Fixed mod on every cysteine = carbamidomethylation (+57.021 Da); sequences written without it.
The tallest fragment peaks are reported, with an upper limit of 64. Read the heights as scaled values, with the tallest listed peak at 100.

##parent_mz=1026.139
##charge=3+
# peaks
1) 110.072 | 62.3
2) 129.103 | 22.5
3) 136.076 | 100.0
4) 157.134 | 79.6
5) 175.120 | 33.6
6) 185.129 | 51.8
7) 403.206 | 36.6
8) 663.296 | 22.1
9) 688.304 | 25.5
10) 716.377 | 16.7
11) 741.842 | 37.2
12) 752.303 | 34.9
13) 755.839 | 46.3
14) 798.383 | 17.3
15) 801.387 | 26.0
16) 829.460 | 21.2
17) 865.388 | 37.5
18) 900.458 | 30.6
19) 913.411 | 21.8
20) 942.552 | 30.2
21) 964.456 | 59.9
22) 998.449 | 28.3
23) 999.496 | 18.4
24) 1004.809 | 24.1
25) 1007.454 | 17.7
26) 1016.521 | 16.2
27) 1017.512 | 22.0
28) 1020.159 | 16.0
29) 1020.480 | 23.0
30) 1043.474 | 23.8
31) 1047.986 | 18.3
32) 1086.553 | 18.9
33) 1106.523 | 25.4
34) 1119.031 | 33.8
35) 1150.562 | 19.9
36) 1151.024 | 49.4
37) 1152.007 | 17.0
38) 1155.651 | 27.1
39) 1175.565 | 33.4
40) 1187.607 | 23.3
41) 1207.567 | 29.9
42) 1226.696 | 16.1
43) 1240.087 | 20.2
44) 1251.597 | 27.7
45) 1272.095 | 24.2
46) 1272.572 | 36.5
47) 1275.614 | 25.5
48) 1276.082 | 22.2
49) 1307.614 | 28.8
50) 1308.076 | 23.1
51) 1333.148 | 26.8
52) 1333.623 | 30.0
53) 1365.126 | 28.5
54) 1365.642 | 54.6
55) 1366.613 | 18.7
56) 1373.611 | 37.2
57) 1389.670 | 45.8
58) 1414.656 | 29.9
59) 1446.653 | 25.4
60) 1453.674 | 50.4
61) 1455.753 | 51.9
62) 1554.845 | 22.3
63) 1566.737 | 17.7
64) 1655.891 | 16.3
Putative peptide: unidentified

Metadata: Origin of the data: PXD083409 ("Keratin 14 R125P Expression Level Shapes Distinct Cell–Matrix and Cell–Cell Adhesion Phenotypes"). The sample originates from Homo sapiens. Experimental condition: material: integrin adhesion complexes from keratinocytes; time: 72 h culture; extract: DTBP-crosslinked integrin adhesion complex isolation, in-gel trypsin digestion. The peptides come from proteins digested with trypsin. Tandem mass spectra were obtained on Q Exactive HF.